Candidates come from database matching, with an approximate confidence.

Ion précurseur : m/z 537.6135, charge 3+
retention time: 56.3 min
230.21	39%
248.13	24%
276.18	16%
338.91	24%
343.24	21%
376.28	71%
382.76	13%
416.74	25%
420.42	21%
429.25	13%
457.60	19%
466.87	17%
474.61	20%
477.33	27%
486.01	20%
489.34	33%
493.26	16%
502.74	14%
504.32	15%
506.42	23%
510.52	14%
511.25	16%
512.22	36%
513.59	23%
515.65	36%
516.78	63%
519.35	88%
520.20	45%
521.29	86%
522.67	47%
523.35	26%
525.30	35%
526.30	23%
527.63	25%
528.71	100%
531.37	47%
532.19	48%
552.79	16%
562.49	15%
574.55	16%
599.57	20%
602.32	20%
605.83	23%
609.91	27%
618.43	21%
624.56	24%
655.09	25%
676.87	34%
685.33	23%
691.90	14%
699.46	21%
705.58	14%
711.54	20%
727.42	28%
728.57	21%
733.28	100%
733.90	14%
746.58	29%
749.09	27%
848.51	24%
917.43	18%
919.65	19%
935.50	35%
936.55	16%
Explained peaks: [(528.71, "y6^2+"), (521.29, "y2-H2O"), (376.28, "y1"), (935.50, "b5"), (848.51, "b4"), (338.91, "y3^2+"), (685.33, "b3"), (618.43, "b7^2+"), (936.55, "b5 isotope")]
Candidate peptides:
- (tmt)-YYEYSHYK(tmt) - probable
Error: +0.3 ppm | Intensity explained: 21% | Backbone bonds with an ion: 5 of 7 | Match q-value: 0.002 | Protein: Protein unc-93 homolog B1 (Unc93b1, Q8VCW4) | Residues: 190-197 | Species: Mus musculus | Order not shown by the fragments: Y1-Y2, H6-Y7

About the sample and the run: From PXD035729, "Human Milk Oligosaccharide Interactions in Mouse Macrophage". The sample originates from Mus musculus. Conditions of this sample: strain: RAW 264.7; material: macrophage cells; extract: streptavidin enrichment of probe-crosslinked proteins. The proteins had been digested by trypsin. Dissociation method: CID. MS2 resolution: low (0.5 m/z tolerance).